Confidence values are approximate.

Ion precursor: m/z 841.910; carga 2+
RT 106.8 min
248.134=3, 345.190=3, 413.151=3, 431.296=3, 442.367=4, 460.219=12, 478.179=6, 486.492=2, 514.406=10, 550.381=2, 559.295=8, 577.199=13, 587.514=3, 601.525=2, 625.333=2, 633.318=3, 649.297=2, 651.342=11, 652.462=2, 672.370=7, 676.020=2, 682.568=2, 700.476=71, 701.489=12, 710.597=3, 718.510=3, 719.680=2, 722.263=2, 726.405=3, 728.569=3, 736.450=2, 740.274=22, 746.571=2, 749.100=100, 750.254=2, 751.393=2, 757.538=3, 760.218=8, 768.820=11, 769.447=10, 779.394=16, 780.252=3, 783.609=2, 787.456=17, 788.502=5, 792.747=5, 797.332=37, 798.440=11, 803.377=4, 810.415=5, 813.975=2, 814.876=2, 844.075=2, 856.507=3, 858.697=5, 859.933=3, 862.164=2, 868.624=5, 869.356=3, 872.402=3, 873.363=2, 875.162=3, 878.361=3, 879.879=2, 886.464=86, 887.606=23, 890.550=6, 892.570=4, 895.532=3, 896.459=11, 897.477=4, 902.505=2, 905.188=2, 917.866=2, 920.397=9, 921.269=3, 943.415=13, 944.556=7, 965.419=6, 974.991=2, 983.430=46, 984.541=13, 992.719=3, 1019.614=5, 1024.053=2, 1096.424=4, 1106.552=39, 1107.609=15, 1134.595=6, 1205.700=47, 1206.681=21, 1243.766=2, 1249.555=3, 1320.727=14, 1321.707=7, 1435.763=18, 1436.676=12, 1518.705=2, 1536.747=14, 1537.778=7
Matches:
  GEPRFISVGYVDDTQ (prob. 0.90)
PTMs: none
Chemical formula: C74H111N19O26
Monoisotopic mass: 1681.7948 Da
Backbone bonds with an ion: 6 of 14
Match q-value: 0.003
Fragment assignments: {"y2": 248.134, "y4": 478.179, "y7": 797.332, "y9": 983.430, "b8": 886.464, "b10": 1106.552, "b14": 1536.747, "y8-18": 878.361, "y9-18": 965.419, "b14-18": 1518.705}

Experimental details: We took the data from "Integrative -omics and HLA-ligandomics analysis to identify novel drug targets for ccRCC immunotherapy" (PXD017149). Sampled organism(s): Homo sapiens. Recorded for this sample: material: tumor tissue; clinical group: clear cell renal cell carcinoma; extract: HLA class II peptides (Tü39 and L243 immunoprecipitation). Undigested sample; no protease applied. Instrument: LTQ Orbitrap; fragmentation: CID.